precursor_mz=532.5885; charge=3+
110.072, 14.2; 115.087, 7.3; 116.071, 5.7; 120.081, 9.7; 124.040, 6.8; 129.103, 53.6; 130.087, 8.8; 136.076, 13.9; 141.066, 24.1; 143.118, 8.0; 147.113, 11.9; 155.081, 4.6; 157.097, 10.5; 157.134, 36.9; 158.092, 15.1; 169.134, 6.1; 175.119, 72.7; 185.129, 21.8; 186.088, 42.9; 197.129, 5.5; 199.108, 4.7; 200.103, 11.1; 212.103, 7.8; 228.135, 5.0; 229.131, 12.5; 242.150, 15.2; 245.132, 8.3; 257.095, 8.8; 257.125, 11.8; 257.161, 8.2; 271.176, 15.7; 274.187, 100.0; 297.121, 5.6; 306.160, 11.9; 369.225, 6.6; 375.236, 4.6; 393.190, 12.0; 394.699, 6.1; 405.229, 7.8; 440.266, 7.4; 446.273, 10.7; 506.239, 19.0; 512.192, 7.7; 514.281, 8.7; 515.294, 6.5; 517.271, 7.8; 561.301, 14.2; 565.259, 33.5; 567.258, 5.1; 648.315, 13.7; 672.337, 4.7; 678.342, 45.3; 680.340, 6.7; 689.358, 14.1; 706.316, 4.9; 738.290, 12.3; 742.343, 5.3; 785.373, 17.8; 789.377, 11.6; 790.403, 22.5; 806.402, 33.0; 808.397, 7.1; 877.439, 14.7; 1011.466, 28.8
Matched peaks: 175.119 y1 +R; 274.187 y2 +V; 517.271 y4 +QD; 648.315 y5 +M; 785.373 y6 +H; 393.190 y6^2+; 1011.466 y8 +PE; 506.239 y8^2+; 706.316 y12^2+; 185.129 b2 +LA; 242.150 b3 +G; 158.092 y1-NH3; 257.161 y2-NH3; 157.134 a2; 228.135 internal AGV; 512.192 internal HMQD; 738.290 internal PEHMQD; 110.072 immonium H
Leading candidate: LAGVEDPEHMQDVR [firm]
Elemental formula: C66H106N20O24S
Error: +1.7 ppm
Intensity explained: 41%
Observed mass: 1594.744 Da
Order taken from the database: L1-A2, V4-D6, P7-E8, Q11-D12

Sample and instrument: The sample under study is from Streptomyces peucetius subsp. caesius. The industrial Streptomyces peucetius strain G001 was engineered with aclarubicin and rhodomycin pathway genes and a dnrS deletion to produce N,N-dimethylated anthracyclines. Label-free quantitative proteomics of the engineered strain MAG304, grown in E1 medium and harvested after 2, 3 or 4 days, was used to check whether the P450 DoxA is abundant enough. Digest: trypsin. Instrument and fragmentation method: Q Exactive HF, HCD.